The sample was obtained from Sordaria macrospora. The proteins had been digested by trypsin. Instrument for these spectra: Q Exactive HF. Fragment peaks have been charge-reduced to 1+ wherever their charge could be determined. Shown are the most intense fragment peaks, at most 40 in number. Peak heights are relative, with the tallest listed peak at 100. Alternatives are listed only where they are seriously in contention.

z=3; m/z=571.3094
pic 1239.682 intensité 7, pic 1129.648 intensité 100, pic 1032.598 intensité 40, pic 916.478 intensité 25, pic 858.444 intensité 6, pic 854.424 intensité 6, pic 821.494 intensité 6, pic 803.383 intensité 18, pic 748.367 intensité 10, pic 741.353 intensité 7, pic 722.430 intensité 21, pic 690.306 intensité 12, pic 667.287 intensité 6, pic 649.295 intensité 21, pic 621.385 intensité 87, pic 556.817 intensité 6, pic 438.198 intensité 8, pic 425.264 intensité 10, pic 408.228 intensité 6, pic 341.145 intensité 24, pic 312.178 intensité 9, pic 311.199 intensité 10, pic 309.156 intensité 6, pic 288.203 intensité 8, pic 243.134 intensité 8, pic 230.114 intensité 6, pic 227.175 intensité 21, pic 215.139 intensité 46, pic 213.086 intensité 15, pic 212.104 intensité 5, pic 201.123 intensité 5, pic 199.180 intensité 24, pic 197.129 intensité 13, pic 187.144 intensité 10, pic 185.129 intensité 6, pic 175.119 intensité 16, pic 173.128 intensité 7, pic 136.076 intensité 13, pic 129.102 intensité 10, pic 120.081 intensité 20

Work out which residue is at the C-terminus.
Arginine, R.

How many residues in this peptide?
A total of 15 residues.

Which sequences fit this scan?
EIPDQPPNVTPVHLR [0.99]

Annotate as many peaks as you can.
int VT-28 173.13 | y1 175.12 | int PV 197.13 | int VT 201.12 | int PN 212.10 | int PD 213.09 | a2 215.14 | b2 243.13 | y2 288.20 | int PPN 309.16 | y5(2+) 311.20 | int PDQ 341.15 | int PPNV 408.23 | y3 425.26 | int PDQP 438.20 | y10-17(2+) 556.82 | y5 621.39 | int PDQPPN 649.30 | y6 722.43 | y7 821.49 | y9 1032.60 | y10 1129.65

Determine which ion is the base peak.
What appears at m/z 1129.648 is y10, namely the last 10 residues (PPNVTPVHLR), charge 1+.

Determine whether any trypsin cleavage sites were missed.
None present.

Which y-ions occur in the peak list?
y1, y2, y3, y5, y6, y7, y9 and y10.